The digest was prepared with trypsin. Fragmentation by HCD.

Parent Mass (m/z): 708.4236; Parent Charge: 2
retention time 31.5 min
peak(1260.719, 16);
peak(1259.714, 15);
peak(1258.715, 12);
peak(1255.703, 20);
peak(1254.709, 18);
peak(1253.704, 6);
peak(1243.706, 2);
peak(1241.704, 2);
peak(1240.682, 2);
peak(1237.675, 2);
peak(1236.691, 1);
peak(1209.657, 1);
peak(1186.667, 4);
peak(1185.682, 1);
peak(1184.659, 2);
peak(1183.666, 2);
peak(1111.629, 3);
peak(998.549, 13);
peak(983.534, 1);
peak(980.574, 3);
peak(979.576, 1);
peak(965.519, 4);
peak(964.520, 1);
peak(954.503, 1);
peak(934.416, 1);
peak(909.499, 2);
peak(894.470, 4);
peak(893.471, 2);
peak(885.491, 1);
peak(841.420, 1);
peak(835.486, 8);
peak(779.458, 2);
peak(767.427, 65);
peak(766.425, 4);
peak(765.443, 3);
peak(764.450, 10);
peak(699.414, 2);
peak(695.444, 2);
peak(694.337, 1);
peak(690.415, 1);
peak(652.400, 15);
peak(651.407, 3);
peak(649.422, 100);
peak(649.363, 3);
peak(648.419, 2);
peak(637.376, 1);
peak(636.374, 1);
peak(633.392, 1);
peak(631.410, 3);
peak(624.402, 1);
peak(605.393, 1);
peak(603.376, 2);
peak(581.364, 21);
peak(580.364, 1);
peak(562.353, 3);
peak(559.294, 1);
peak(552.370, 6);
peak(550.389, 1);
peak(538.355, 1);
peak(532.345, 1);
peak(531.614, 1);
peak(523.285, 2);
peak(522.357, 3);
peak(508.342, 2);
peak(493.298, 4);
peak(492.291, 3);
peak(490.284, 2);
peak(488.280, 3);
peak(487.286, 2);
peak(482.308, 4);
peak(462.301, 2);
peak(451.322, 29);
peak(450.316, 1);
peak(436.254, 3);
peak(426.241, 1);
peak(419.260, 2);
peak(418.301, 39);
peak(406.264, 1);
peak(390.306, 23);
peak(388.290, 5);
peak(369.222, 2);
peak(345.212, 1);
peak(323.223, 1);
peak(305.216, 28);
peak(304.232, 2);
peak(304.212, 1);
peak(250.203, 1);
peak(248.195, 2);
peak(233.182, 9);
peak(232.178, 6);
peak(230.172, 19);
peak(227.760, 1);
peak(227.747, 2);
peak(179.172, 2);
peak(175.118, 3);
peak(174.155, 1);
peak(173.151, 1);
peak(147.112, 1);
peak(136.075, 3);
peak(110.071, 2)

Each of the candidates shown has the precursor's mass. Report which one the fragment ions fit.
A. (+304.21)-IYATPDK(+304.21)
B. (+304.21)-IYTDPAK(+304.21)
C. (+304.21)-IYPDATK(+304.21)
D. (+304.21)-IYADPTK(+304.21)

Chosen: D ((+304.21)-IYADPTK(+304.21)).

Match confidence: firm, 99%
Explained peaks: 451.322 (y_1); 552.370 (y_2); 649.422 (y_3); 764.450 (y_4); 835.486 (y_5); 998.549 (y_6); 418.301 (b_1); 581.364 (b_2); 652.400 (b_3); 767.427 (b_4); 631.410 (y_3-H2O); 390.306 (a_1); 624.402 (a_3); 699.414 (precursor-H2O^2); 136.075 (Imm-Y); 305.216 (whole tag)